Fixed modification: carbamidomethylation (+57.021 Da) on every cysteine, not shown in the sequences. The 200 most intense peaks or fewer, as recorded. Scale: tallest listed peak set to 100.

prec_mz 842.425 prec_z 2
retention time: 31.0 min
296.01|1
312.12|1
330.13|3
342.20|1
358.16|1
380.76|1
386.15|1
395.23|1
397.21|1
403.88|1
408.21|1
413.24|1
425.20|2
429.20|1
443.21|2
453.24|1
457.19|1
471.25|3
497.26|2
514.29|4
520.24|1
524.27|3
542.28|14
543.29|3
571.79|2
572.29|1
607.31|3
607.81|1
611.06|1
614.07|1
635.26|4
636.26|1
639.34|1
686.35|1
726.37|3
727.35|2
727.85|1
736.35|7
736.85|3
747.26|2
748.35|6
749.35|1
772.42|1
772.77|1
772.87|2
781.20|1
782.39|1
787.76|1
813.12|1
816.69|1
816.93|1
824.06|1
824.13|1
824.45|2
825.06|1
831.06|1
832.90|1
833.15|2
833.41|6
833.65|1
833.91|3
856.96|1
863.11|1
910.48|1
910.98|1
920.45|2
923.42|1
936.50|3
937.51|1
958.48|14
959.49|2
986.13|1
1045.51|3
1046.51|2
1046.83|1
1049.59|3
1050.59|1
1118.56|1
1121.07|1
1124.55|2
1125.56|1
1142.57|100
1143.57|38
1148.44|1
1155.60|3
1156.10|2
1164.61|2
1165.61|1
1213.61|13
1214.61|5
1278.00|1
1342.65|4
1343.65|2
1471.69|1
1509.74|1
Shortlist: {"LVEEAPSPILDDETR": "99%"}
Chemical formula: C72H118N18O28
Neutral mass: 1682.835 Da
Order taken from the database: L1-V2, P8-I9, D12-T14
Matched peaks:
int. EEA-H2O 312.12
int. EEA 330.13
b3 342.20
int. VEE 358.16
int. PSPI 395.23
int. VEEA 429.20
b4-H2O 453.24
b4 471.25
a5 514.29
y4 520.24
b5-H2O 524.27
b5 542.28
b5 M+1 543.29
y10++ 571.79
y10++ M+1 572.29
y11++ 607.31
y11++ M+1 607.81
y5 635.26
y5 M+1 636.26
b6 639.34
b7 726.37
y13-H2O++ 727.35
y13-H2O++ M+1 727.85
y13++ 736.35
y13++ M+1 736.85
y6 748.35
y6 M+1 749.35
prec-H2O++ 833.41
prec-H2O++ M+1 833.91
b9 936.50
b9 M+1 937.51
y8 958.48
y8 M+1 959.49
y9 1045.51
y9 M+1 1046.51
b10 1049.59
b10 M+1 1050.59
y10-H2O 1124.55
y10-H2O M+1 1125.56
y10 1142.57
y10 M+1 1143.57
b11 1164.61
b11 M+1 1165.61
y11 1213.61
y11 M+1 1214.61
y12 1342.65
y12 M+1 1343.65
y13 1471.69
b14 1509.74

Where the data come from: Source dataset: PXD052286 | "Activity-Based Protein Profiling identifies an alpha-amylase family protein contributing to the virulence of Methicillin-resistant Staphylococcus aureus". Species sampled: Staphylococcus aureus. The protease here was trypsin. Setup: LTQ Orbitrap, CID.